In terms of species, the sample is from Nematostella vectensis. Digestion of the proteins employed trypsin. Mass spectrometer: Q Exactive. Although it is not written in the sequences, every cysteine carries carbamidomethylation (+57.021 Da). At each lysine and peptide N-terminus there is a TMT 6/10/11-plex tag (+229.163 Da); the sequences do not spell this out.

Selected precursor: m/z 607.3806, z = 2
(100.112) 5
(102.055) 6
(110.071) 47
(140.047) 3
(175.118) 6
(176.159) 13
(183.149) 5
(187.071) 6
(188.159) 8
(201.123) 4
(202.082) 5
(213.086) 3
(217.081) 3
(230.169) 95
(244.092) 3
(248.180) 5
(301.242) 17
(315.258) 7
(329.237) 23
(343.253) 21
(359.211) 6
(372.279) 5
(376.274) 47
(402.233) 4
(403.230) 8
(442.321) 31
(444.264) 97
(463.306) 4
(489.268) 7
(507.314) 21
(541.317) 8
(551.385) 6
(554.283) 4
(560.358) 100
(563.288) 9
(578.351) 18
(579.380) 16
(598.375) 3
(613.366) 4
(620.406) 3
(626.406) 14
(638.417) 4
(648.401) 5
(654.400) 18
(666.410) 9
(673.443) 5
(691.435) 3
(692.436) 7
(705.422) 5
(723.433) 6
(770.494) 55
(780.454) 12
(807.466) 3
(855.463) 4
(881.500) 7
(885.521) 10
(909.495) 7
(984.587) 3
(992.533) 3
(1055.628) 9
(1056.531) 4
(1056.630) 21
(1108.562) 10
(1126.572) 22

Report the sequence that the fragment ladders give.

The neutral mass calculated from the precursor m/z 607.3806 and charge 2+ is 1212.747 Da.

Series: y; read from: C-terminus; start: water plus a proton (19.018):
y1 376.274: +357.256 = K(+229.16)
y2 463.306: +87.032 = S
y3 560.358: +97.052 = P
y4 673.443: +113.085 = L/I
y5 770.494: +97.051 = P
y6 885.521: +115.027 = D
From the last y ion up to MH+: 328.23 = V with the terminal +229.16

b series read N-terminus first; origin at a proton (1.007):
b1 329.237: +328.230 = V with the terminal +229.16
b2 444.264: +115.027 = D
b3 541.317: +97.053 = P
b4 654.400: +113.083 = L/I
End of the b ladder to MH+ - H2O: 541.34 = an unread stretch

So the match is VDPIPSK, and its mass works out to 1212.748 Da. The masses do not tell L from I, so that choice is not read from the ladders.

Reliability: 99%
Fragment matches: 213.09 = internal-DP, 230.17 = intact tag, 301.24 = a1, 329.24 = b1, 376.27 = y1, 444.26 = b2, 463.31 = y2, 541.32 = b3, 560.36 = y3, 598.38 = p-H2O++, 626.41 = a4, 654.40 = b4, 673.44 = y4, 770.49 = y5, 885.52 = y6